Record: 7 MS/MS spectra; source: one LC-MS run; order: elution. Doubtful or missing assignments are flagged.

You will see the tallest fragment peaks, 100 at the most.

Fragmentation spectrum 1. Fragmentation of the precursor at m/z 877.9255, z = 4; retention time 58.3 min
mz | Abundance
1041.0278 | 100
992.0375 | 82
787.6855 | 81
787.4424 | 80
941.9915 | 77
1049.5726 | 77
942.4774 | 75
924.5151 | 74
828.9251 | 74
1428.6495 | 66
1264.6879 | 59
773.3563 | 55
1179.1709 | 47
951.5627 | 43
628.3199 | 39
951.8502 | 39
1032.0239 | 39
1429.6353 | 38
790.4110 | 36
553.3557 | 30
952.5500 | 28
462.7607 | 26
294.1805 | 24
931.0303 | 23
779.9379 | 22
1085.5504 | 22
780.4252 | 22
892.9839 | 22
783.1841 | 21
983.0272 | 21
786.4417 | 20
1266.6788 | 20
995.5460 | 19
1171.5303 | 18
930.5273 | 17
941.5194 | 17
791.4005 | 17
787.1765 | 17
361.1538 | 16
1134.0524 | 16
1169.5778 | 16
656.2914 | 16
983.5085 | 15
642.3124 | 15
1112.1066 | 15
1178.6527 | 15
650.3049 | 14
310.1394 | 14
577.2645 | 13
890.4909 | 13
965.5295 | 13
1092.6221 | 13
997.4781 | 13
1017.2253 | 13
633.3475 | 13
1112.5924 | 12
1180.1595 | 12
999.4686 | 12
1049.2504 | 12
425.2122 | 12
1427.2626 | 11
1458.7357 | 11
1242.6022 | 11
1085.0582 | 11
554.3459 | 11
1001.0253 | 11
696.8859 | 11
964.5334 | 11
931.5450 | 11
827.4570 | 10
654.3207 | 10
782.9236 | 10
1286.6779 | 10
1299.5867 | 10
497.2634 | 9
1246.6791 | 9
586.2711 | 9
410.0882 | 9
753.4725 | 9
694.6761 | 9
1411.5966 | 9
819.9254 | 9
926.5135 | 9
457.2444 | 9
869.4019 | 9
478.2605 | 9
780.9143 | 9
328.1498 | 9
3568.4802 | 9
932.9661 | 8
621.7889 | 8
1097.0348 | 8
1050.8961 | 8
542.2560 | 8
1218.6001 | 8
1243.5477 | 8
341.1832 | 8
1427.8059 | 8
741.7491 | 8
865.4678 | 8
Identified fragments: 553.3557 [y_5]; 753.4725 [y_7]; 951.5627 [y_9]; 828.9251 [y_15(2+)]; 941.9915 [y_17(2+)]; 628.3199 [y_17(3+)]; 1041.0278 [y_19(2+)]; 1134.0524 [y_21(2+)]; 1169.5778 [y_22(2+)]; 457.2444 [b_4]; 642.3124 [b_6]; 773.3563 [b_7]; 999.4686 [b_9]; 1171.5303 [b_11]; 586.2711 [b_11(2+)]; 1242.6022 [b_12]; 621.7889 [b_12(2+)]; 1299.5867 [b_13]; 650.3049 [b_13(2+)]; 1428.6495 [b_14]; 779.9379 [y_15-H3PO4(2+)]; 819.9254 [y_15-H2O(2+)]; 892.9839 [y_17-H3PO4(2+)]; 932.9661 [y_17-H2O(2+)]; 983.5085 [y_18-H2O(2+)]; 992.0375 [y_19-H3PO4(2+)]; 1032.0239 [y_19-H2O(2+)]; 1097.0348 [y_20-NH3(2+)]; 1085.0582 [y_21-H3PO4(2+)]; 577.2645 [b_11-H2O(2+)]; 1411.5966 [b_14-NH3]; 310.1394 [internal-PET-H2O]; 328.1498 [internal-PET]; 1085.5504 [y_21-H3PO4(2+) iso1]
Match: KEQAGQMPETAAGEPTPEPPRTSS[+79.9663]PTSLPPLAR (confidence 70%) / KEQAGQMPETAAGEPTPEPPRTS[+79.9663]SPTSLPPLAR (confidence 10%) / something else (confidence 20%)
Neutral mass: 3507.673 Da

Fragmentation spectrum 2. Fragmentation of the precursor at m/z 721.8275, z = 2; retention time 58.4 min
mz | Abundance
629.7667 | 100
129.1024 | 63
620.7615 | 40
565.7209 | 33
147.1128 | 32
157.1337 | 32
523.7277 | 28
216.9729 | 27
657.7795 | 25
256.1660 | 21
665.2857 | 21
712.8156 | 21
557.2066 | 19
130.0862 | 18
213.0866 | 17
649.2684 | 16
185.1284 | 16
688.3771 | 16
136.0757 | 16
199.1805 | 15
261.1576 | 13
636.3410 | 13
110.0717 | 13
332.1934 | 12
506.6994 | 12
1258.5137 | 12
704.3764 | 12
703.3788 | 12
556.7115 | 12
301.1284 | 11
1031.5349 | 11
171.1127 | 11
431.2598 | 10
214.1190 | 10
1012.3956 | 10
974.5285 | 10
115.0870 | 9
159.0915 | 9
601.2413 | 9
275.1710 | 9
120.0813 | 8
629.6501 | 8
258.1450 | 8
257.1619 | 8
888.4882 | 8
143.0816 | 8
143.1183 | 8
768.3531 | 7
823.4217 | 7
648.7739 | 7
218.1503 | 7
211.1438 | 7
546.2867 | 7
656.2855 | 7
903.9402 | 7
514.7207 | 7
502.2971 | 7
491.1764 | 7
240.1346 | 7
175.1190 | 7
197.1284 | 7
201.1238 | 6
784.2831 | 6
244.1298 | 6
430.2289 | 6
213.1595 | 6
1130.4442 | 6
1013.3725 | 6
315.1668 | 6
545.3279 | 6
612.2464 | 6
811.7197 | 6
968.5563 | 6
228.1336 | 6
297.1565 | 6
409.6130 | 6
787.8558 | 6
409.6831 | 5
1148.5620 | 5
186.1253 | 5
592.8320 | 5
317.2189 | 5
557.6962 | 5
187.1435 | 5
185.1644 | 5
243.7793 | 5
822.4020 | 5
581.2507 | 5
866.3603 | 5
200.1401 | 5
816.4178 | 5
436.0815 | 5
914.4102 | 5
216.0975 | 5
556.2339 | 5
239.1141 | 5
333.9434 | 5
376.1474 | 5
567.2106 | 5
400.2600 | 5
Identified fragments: none made
Match: unknown
Neutral mass: 1441.640 Da

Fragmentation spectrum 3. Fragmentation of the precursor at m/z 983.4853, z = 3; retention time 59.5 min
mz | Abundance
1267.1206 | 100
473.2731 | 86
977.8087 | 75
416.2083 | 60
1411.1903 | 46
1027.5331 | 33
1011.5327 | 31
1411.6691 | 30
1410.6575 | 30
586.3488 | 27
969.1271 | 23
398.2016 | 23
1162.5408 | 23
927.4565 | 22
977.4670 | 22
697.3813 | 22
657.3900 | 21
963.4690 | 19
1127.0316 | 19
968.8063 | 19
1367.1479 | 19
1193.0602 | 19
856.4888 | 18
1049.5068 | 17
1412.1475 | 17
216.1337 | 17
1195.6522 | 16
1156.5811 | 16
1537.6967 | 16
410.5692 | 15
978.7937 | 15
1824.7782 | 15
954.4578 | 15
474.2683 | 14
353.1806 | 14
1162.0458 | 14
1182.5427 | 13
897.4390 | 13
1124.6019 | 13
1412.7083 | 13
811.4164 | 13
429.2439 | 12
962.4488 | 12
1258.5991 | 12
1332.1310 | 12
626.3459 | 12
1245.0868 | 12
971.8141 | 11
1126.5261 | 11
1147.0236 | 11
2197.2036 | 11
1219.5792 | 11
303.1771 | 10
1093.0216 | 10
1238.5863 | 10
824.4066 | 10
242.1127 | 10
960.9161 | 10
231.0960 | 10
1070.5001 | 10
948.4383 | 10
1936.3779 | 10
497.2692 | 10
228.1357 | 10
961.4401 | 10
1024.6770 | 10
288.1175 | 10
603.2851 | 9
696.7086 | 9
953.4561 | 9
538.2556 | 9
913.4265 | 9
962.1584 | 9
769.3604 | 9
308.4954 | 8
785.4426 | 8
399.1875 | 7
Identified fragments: 473.2731 [y_5]; 586.3488 [y_6]; 657.3900 [y_7]; 785.4426 [y_8]; 856.4888 [y_9]; 1027.5331 [y_11]; 1156.5811 [y_12]; 1537.6967 [y_15]; 769.3604 [y_15(2+)]; 1824.7782 [y_18]; 1126.5261 [y_22(2+)]; 1162.0458 [y_23(2+)]; 1367.1479 [y_27(2+)]; 1410.6575 [y_28(2+)]; 216.1337 [b_2]; 416.2083 [b_4]; 626.3459 [b_6]; 697.3813 [b_7]; 811.4164 [b_8]; 1011.5327 [b_10]; 1124.6019 [b_11]; 1195.6522 [b_12]; 961.4401 [b_18(2+)]; 1238.5863 [b_24(2+)]; 1267.1206 [b_25(2+)]; 228.1357 [y_5-H2O(2+)]; 960.9161 [y_19-NH3(2+)]; 398.2016 [b_4-H2O]; 399.1875 [b_4-NH3]; 497.2692 [b_10-H2O(2+)]; 1258.5991 [b_25-NH3(2+)]; 977.4670 [parent-H2O(3+)]; 977.8087 [parent-NH3(3+)]; 231.0960 [internal-ET]; 288.1175 [internal-SAE]; 1127.0316 [y_22(2+) iso1]; 1162.5408 [y_23(2+) iso1]
Match: KSAEPLANTVLASETEEEGNAQALGPTAK with a sodium ion in place of a proton (+21.982 Da) (unlocalised) (confidence 90%)
Neutral mass: 2947.434 Da

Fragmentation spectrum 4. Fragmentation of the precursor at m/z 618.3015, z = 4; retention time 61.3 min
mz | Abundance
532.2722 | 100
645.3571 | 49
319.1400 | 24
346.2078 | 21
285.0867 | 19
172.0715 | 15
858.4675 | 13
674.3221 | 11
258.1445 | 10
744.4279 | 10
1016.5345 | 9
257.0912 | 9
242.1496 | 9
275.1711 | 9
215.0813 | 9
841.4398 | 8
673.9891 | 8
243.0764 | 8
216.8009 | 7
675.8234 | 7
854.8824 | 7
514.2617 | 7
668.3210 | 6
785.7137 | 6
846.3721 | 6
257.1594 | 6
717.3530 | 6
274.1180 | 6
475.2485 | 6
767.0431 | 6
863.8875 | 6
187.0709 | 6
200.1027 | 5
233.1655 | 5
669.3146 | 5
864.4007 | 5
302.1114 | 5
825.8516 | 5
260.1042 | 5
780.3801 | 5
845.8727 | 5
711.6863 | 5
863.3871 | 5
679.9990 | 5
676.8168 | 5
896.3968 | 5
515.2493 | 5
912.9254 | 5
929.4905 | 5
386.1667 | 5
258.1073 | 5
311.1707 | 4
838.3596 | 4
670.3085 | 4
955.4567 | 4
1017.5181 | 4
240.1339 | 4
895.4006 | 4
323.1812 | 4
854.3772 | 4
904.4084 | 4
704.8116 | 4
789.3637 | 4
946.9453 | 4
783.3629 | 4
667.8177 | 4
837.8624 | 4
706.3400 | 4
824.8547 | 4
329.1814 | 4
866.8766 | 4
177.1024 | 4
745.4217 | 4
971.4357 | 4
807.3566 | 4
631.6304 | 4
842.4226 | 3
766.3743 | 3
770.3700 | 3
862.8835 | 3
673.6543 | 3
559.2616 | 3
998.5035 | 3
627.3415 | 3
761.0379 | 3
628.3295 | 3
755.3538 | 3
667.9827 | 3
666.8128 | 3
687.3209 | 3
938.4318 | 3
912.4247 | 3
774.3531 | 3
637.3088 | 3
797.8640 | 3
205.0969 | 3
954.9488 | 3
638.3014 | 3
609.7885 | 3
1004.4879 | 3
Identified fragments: 275.1711 [y_2]; 346.2078 [y_3]; 475.2485 [y_4]; 532.2722 [y_5]; 645.3571 [y_6]; 323.1812 [y_6(2+)]; 744.4279 [y_7]; 858.4675 [y_8]; 1016.5345 [y_10]; 767.0431 [y_21(3+)]; 172.0715 [b_2]; 319.1400 [b_3]; 863.8875 [b_16(2+)]; 257.1594 [y_2-H2O]; 258.1445 [y_2-NH3]; 329.1814 [y_3-NH3]; 514.2617 [y_5-H2O]; 515.2493 [y_5-NH3]; 627.3415 [y_6-H2O]; 628.3295 [y_6-NH3]; 841.4398 [y_8-NH3]; 946.9453 [y_18-H2O(2+)]; 302.1114 [b_3-NH3]; 797.8640 [b_15-H2O(2+)]; 854.8824 [b_16-H2O(2+)]; 904.4084 [b_17-H2O(2+)]; 177.1024 [internal-GF-CO]; 187.0709 [internal-GE]; 200.1027 [internal-AQ]; 205.0969 [internal-GF]; 242.1496 [internal-IQ]; 258.1073 [internal-GEA]; 386.1667 [internal-GEAQ]
Match: NGFIQSLKDDPSQSANVLGEAQK and an aluminium ion in place of three protons (+23.958 Da), position not fixed by the fragments (confidence 90%)
Neutral mass: 2469.177 Da

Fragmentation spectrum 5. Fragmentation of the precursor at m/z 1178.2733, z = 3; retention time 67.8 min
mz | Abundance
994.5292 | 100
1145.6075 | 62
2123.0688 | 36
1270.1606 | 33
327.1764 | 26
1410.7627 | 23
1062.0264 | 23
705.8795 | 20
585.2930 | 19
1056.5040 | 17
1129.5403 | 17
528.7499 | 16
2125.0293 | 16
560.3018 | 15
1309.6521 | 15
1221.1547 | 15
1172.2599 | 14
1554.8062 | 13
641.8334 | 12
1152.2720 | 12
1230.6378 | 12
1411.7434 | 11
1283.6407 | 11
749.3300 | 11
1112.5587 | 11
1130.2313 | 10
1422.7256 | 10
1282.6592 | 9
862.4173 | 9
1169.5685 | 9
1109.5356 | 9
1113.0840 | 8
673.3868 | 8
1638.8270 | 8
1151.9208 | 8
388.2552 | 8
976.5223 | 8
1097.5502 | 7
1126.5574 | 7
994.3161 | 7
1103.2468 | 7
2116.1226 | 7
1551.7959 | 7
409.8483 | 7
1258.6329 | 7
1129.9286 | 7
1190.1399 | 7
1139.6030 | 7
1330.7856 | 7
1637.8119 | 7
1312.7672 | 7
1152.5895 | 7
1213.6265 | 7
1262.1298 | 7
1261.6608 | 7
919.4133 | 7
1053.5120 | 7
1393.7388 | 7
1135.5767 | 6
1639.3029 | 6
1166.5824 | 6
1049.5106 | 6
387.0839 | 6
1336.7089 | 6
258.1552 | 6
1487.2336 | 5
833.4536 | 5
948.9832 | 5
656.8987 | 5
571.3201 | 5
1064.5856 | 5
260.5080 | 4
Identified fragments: 388.2552 [y_3]; 560.3018 [y_5]; 673.3868 [y_6]; 994.5292 [y_9]; 1309.6521 [y_12]; 2123.0688 [y_21]; 1062.0264 [y_21(2+)]; 258.1552 [b_2]; 749.3300 [b_6]; 862.4173 [b_7]; 1056.5040 [b_9]; 528.7499 [b_9(2+)]; 1169.5685 [b_10]; 585.2930 [b_10(2+)]; 1282.6592 [b_11]; 641.8334 [b_11(2+)]; 1410.7627 [b_12]; 705.8795 [b_12(2+)]; 833.4536 [b_15(2+)]; 1112.5587 [b_21(2+)]; 1270.1606 [b_24(2+)]; 1487.2336 [b_28(2+)]; 976.5223 [y_9-H2O]; 1053.5120 [y_21-NH3(2+)]; 1230.6378 [y_24-NH3(2+)]; 327.1764 [b_3-H3PO4]; 1312.7672 [b_12-H3PO4]; 1393.7388 [b_12-NH3]; 656.8987 [b_12-H3PO4(2+)]; 1221.1547 [b_24-H3PO4(2+)]; 1145.6075 [parent-H3PO4(3+)]; 1172.2599 [parent-H2O(3+)]
Match: RTS[+79.9663]PQVLGHILKPGTTESGALSLDPSHIGDLQK (confidence 85%) / something else (confidence 15%)
PTMs: phosphorylation on S3; Error: -3.0 ppm; Neutral mass: 3531.798 Da; Stretches of unproven order: R1-T2, S3-V6, G8-H9, P13-T15, T16-L21, S22-D24, P25-H27, G29-D30, L31-K33

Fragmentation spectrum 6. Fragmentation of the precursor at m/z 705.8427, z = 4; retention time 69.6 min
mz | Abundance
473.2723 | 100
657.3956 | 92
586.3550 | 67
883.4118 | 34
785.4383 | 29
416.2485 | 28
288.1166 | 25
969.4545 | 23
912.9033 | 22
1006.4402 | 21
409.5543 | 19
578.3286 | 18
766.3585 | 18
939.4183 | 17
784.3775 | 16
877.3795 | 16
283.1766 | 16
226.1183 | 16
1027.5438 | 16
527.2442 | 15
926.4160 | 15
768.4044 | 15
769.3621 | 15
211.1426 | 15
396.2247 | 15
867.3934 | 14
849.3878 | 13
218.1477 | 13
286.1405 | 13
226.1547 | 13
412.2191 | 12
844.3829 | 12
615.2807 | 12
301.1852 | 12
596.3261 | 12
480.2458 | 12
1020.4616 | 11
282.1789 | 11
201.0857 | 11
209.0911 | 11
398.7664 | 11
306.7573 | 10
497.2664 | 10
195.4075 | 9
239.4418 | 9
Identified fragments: 218.1477 [y_2]; 416.2485 [y_4]; 473.2723 [y_5]; 586.3550 [y_6]; 657.3956 [y_7]; 785.4383 [y_8]; 1027.5438 [y_11]; 769.3621 [y_15(2+)]; 877.3795 [y_17(2+)]; 912.9033 [y_18(2+)]; 969.4545 [y_19(2+)]; 288.1166 [b_3]; 784.3775 [b_8]; 301.1852 [y_3-H2O]; 768.4044 [y_8-NH3]; 480.2458 [b_5-H2O]; 766.3585 [b_8-H2O]; 201.0857 [internal-AE]; 211.1426 [internal-PL]; 282.1789 [internal-PLA]; 497.2664 [internal-PLANT]
Match: SAEPLANTVLASETEEEGNAQALGPTAK plus a sodium ion in place of a proton (+21.982 Da), site not determined (confidence 40%) / something else (confidence 60%)
Neutral mass: 2819.342 Da

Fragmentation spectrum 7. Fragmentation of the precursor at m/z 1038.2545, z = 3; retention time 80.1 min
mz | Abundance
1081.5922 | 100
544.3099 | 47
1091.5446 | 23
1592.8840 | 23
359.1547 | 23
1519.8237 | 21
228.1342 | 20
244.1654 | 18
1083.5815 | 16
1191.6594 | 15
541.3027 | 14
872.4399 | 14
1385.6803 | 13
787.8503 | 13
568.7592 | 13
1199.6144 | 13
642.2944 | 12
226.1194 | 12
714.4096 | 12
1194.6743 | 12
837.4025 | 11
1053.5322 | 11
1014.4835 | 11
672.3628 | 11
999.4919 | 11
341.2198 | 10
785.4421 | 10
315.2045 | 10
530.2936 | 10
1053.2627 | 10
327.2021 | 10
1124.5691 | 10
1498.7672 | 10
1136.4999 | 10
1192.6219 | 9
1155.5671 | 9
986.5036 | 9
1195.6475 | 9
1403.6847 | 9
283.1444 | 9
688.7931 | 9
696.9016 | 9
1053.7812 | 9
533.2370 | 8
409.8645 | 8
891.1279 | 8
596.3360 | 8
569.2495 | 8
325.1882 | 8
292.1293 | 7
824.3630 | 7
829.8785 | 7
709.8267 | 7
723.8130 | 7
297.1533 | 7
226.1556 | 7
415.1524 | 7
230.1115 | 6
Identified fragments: 544.3099 [y_5]; 714.4096 [y_7]; 785.4421 [y_8]; 1081.5922 [y_11]; 541.3027 [y_11(2+)]; 1194.6743 [y_12]; 1592.8840 [y_16]; 596.3360 [b_6]; 1191.6594 [b_12]; 1519.8237 [b_15]; 297.1533 [b_3-H2O]
Match: ADKPAIGTPVQIVTQPSTLLPQAAGIPQTAK selected as M+1 (confidence 90%)
PTMs: none; Neutral mass: 3111.742 Da (M+1 peak); Stretches of unproven order: A1-I6, G7-I12, V13-Q15, P16-L19, P21-A23, G25-I26, P27-K31

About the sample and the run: Sample species: Mus musculus. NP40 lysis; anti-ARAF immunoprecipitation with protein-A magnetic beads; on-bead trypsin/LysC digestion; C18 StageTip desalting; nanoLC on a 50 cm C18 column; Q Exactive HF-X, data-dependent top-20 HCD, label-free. Experimental condition: strain: NRAS-mutated mouse melanoma cells; material: cultured melanoma cells; medium: HAM F-12 with 10% fetal bovine serum; extract: anti-ARAF immunoprecipitation, on-bead tryptic digest. Peptides were generated by digestion with trypsin. Spectra were recorded on Q Exactive HF-X using HCD fragmentation.